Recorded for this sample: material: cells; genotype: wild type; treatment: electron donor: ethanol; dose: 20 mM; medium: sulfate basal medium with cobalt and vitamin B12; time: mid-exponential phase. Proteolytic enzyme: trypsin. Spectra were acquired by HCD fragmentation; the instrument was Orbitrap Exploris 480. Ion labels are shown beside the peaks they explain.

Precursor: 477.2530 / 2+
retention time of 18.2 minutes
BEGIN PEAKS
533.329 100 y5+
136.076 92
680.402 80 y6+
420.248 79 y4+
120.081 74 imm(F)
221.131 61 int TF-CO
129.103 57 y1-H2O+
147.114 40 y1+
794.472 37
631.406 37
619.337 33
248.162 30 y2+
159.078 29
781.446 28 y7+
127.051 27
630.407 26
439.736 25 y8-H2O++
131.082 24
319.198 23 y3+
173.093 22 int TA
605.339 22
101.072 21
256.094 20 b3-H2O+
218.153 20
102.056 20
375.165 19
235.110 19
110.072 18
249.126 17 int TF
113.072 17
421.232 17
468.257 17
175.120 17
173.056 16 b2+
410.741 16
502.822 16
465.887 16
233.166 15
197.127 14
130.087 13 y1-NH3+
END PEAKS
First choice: GDTFLTATK
Confidence in the match: firm, 99%
Elemental formula: C42H68N10O15 | Calculated monoisotopic mass: 952.4866 Da | Precursor mass error: +5.1 ppm | Measured neutral mass: 952.491 Da | Residues the ladder does not order: G1-D2